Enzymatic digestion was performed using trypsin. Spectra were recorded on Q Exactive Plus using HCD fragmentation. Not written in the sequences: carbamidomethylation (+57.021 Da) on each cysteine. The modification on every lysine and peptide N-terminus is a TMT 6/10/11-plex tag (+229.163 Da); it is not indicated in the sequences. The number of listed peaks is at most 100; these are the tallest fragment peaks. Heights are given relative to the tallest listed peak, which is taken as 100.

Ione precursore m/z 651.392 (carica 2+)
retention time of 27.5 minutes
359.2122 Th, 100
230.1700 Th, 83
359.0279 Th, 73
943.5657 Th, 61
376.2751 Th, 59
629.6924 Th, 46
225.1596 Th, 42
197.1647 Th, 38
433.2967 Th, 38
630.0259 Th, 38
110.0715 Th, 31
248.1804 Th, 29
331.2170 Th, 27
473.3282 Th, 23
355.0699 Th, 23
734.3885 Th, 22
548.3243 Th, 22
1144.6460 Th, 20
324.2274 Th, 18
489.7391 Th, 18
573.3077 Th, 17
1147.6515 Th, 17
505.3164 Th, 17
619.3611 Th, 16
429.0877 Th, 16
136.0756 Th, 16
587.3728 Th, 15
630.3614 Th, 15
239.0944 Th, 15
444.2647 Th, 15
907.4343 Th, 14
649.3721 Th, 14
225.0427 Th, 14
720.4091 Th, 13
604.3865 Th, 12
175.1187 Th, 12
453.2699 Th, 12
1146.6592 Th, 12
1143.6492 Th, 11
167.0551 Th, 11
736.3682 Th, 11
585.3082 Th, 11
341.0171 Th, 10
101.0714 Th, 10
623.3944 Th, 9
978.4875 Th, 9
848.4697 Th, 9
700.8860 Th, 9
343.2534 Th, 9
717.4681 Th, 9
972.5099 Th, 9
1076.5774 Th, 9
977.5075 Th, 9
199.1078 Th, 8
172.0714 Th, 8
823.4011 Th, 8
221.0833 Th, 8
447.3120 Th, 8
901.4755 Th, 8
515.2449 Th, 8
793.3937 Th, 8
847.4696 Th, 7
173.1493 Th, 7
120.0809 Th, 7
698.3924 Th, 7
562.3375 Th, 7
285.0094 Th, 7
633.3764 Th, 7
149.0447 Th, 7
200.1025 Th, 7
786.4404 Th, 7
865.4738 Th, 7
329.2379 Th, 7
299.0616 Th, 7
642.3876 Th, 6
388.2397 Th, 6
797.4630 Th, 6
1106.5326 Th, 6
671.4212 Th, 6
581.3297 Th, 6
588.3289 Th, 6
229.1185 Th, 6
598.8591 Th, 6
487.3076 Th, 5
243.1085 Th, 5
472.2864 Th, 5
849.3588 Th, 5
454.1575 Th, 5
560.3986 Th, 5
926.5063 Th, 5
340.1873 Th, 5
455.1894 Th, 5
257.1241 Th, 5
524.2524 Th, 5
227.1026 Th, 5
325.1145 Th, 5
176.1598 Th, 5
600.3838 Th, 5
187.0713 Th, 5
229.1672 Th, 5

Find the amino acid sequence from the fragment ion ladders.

For precursor m/z 651.392 and charge 2+: neutral mass 1300.769 Da.

y series, read from the C-terminus, beginning at water plus a proton (19.018):
y1 376.2751: +357.2573 = K(+229.16)
y2 505.3164: +129.0413 = E
y3 604.3865: +99.0701 = V
y4 717.4681: +113.0816 = L/I
y6 943.5657: +226.0976 = a gap that fits E + P (order open)
MH+ exceeds the last y ion by 358.21, corresponding to E with the terminal +229.16

b ladder, read from the N-terminal end, beginning with a proton (1.007):
b1 359.2122: +358.2049 = E with the terminal +229.16
b3 585.3082: +226.0960 = a gap that fits E + P (order open)
b4 698.3924: +113.0842 = L/I
b5 797.4630: +99.0706 = V
b6 926.5063: +129.0433 = E
Spacing between the final b ion and MH+ minus water: 357.26 = K(+229.16)

Together the steps give E[226.0960 Da]LVEK, with each open stretch written as its mass. Any L could be I.

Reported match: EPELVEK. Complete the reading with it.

PE accounts for the 226.0960 gap (calc. 226.095).
Its calculated mass is 1300.764 Da, and the precursor gives 1300.769.

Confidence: 95%
Annotated peaks: 376.28 = y1, 505.32 = y2, 604.39 = y3, 717.47 = y4, 943.57 = y6, 472.29 = y6(2+), 359.21 = b1, 585.31 = b3, 698.39 = b4, 797.46 = b5, 926.51 = b6, 487.31 = y2-H2O, 331.22 = a1, 642.39 = precursor-H2O(2+), 340.19 = PEL internal, 230.17 = tag ion